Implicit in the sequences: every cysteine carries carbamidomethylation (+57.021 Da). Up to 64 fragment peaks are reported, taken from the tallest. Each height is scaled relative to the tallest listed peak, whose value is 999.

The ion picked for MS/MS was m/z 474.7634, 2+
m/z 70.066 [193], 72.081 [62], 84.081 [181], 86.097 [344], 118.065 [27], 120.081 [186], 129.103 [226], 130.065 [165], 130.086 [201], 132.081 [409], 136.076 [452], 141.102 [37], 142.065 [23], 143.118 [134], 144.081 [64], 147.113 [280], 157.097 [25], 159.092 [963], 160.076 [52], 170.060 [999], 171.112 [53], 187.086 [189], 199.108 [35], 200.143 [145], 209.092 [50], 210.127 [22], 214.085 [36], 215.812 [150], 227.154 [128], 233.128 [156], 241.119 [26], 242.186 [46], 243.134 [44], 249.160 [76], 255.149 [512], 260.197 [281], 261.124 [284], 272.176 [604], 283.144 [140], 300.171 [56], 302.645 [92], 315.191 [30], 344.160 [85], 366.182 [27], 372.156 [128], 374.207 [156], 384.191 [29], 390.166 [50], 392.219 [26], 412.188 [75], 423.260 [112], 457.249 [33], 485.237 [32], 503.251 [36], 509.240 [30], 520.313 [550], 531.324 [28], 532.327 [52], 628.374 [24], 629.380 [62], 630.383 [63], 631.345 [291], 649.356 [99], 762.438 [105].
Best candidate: WIEPYLK
Estimated confidence: very high, 99%
PTMs: none | Elemental formula: C48H69N9O11 | Calculated mass: 947.5117 Da | Error: +0.6 ppm | Share of listed intensity explained: 57% | Backbone bonds with an ion: 6 of 6 | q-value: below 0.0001 | Order not fixed by the main ion series: none
Assigned peaks: immonium P = 70.07 | immonium K-NH3 = 84.08 | immonium L/I = 86.10 | y1-H2O = 129.10 | y1-NH3 = 130.09 | immonium Y = 136.08 | y1 = 147.11 | immonium W = 159.09 | int(PY-CO) = 233.13 | y2-H2O = 242.19 | int(IE) = 243.13 | y2 = 260.20 | int(PY) = 261.12 | a2 = 272.18 | b2 = 300.17 | int(EPY-H2O) = 372.16 | int(PYL) = 374.21 | int(EPY) = 390.17 | y3 = 423.26 | int(IEPY) = 503.25 | y4 = 520.31 | y5-H2O = 631.35 | y5 = 649.36 | y6 = 762.44

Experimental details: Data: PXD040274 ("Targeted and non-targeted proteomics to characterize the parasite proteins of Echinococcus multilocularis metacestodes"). Taxon: Echinococcus multilocularis. Conditions of this sample: material: metacestode vesicle tissue; method: nanoLC C18, Q Exactive, data-dependent label-free. Peptides were produced with trypsin as the protease. The peptide ions were fragmented by HCD.